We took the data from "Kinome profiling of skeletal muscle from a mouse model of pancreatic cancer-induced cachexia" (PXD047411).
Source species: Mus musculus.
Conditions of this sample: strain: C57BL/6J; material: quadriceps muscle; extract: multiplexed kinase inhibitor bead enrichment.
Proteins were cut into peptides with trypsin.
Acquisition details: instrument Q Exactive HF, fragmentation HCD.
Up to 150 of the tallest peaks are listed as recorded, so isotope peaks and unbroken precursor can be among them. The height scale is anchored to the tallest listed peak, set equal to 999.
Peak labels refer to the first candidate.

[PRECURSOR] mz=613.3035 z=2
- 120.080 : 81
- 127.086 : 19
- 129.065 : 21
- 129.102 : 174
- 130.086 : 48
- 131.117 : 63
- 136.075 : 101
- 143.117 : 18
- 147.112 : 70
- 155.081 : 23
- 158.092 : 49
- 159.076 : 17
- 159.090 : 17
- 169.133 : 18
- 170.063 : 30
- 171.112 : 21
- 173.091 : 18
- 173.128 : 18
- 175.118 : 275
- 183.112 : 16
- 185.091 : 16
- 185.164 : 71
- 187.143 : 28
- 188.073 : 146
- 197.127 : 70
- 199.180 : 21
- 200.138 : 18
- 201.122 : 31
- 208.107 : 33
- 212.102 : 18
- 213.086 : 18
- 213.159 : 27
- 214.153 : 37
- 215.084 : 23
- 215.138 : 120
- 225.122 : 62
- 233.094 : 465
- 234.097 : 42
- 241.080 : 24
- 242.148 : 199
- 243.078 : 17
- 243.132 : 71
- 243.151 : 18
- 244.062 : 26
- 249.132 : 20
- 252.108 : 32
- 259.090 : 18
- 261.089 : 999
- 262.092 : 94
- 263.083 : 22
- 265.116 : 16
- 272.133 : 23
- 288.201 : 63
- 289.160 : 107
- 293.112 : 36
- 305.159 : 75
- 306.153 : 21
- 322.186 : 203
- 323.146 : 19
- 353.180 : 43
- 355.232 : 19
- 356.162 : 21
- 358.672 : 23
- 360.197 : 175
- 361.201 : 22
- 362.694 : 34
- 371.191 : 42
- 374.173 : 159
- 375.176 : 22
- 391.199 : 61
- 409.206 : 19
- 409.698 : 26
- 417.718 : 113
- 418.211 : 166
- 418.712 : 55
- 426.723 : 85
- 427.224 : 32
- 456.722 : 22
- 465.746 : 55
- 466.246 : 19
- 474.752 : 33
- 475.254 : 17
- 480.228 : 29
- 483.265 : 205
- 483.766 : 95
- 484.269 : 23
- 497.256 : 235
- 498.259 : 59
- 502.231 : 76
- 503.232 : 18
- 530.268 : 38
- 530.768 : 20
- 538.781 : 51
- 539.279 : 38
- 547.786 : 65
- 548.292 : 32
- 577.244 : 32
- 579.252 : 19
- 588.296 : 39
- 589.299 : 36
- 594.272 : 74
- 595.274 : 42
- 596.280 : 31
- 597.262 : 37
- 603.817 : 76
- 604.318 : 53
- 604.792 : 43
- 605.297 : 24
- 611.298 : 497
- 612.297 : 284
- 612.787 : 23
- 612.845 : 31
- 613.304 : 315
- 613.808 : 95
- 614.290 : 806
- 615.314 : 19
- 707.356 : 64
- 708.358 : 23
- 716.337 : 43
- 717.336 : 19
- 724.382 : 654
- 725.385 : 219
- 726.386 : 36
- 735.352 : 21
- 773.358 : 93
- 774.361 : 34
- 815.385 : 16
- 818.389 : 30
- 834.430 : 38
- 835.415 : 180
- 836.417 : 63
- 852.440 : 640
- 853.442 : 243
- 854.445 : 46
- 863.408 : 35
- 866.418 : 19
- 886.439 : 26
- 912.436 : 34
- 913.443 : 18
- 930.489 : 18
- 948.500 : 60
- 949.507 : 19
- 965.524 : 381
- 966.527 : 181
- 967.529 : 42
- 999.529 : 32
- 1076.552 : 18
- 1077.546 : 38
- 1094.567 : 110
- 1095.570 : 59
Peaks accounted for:
158.092 → y1-NH3
175.118 → y1
214.153 → int. IQ-CO
215.138 → int. EI-CO
225.122 → int. EI-H2O
233.094 → a2
234.097 → a2 isotope
242.148 → int. IQ
243.078 → b2-H2O
243.132 → int. EI
243.151 → int. IQ isotope
252.108 → int. NH
261.089 → b2
262.092 → b2 isotope
272.133 → y2-NH3
289.160 → y2
306.153 → y5++
323.146 → int. NHA
353.180 → int. EIQ-H2O
355.232 → int. IQL
356.162 → b3-H2O
360.197 → y3
361.201 → y3 isotope
362.694 → y6++
371.191 → int. EIQ
374.173 → b3
375.176 → b3 isotope
418.211 → y7-NH3++
418.712 → y7-NH3++ isotope
426.723 → y7++
427.224 → y7++ isotope
474.752 → y8-NH3++
475.254 → y8-NH3++ isotope
480.228 → y4-NH3
483.265 → y8++
483.766 → y8++ isotope
484.269 → y8++ 2nd isotope
497.256 → y4
498.259 → y4 isotope
502.231 → b4
503.232 → b4 isotope
538.781 → y9-H2O++
539.279 → y9-H2O++ isotope
547.786 → y9++
548.292 → y9++ isotope
594.272 → y5-NH3
595.274 → y5-NH3 isotope
596.280 → y5-NH3 2nd isotope
604.792 → parent-NH3++
605.297 → parent-NH3++ isotope
611.298 → y5
612.297 → y5 isotope
613.304 → parent++
613.808 → parent++ isotope
615.314 → b5
707.356 → y6-NH3
708.358 → y6-NH3 isotope
724.382 → y6
725.385 → y6 isotope
726.386 → y6 2nd isotope
835.415 → y7-NH3
836.417 → y7-NH3 isotope
852.440 → y7
853.442 → y7 isotope
854.445 → y7 2nd isotope
866.418 → b7
948.500 → y8-NH3
949.507 → y8-NH3 isotope
965.524 → y8
966.527 → y8 isotope
967.529 → y8 2nd isotope
1076.552 → y9-H2O
1077.546 → y9-NH3
1094.567 → y9
1095.570 → y9 isotope
Possible peptides:
1) MEIQLNHANR: 0.99
Mods: none | Formula: C50H84N18O16S | Calculated mass: 1224.6033 Da | Precursor error: -8.9 ppm | Intensity explained: 70% | Bond coverage: 9 of 9 | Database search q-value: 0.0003 | Order not fixed by the main ion series: none